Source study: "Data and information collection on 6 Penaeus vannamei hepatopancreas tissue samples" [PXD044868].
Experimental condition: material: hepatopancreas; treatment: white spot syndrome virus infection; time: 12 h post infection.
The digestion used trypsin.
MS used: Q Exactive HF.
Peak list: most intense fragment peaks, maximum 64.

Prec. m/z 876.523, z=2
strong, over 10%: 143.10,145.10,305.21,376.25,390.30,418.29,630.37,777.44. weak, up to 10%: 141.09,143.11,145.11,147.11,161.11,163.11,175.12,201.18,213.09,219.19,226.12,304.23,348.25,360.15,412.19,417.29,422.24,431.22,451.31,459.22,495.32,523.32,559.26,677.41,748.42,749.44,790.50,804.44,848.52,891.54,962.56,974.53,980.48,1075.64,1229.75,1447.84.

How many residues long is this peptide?
Number of residues: 10.

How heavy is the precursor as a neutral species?
Mass (neutral) 1751.031 Da, computed as (m/z − 1.00728) × 2.

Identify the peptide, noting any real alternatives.
(+304.21)-AFPQITLPEK(+304.21)
Estimated probability: 0.99

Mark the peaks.
whole tag	305.21
a1	348.25
b1	376.25
y1	451.31
a2	495.32
b2	523.32
y3	677.41
b4	748.42
y4	790.50
y5	891.54
b6	962.56
b7	1075.64
y8	1229.75

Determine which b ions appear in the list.
b1, b2, b4, b6 and b7.

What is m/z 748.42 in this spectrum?
m/z 748.42 is due to b4, that is, the first 4 residues (AFPQ), charge 1+.

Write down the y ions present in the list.
y1, y3, y4, y5 and y8.